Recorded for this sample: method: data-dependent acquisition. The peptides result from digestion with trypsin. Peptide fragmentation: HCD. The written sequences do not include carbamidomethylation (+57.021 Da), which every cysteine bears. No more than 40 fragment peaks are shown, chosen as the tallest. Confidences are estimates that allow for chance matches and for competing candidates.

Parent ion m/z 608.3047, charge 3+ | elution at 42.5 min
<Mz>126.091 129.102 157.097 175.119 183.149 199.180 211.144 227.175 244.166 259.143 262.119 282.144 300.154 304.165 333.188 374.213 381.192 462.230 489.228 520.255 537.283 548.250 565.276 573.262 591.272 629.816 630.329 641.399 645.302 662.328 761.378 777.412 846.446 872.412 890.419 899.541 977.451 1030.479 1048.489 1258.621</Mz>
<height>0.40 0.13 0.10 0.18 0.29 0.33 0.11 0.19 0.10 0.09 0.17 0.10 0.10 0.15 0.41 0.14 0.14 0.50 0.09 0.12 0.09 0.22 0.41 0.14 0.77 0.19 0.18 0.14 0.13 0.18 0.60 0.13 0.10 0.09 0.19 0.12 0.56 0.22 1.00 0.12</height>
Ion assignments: {"y1": 175.119, "y3": 333.188, "y4": 462.230, "y5": 591.272, "y6": 761.378, "y6++": 381.192, "y7": 890.419, "y8": 977.451, "y8++": 489.228, "y9": 1048.489, "y11": 1258.621, "y11++": 629.816, "b2": 157.097, "b3": 304.165, "b5": 565.276, "b6": 662.328, "b8": 846.446, "y2-NH3": 259.143, "y5-H2O": 573.262, "y7-H2O": 872.412, "y9-H2O": 1030.479, "b5-NH3": 548.250, "b6-NH3": 645.302, "a2": 129.102, "a5": 537.283, "int. PI-CO": 183.149, "int. PI": 211.144, "int. FN": 262.119, "int. EK[+42.0106]-H2O": 282.144, "int. EK[+42.0106]": 300.154, "imm(K(ac)-NH3)": 126.091}
Sequences that fit:
  VGFFNPIASEK[+42.0106]EEGTR [90%]
Precursor error: +1.4 ppm
Backbone bonds with an ion: 12 of 15
Observed mass: 1821.892 Da
Order taken from the database: V1-G2, F4-N5, G14-T15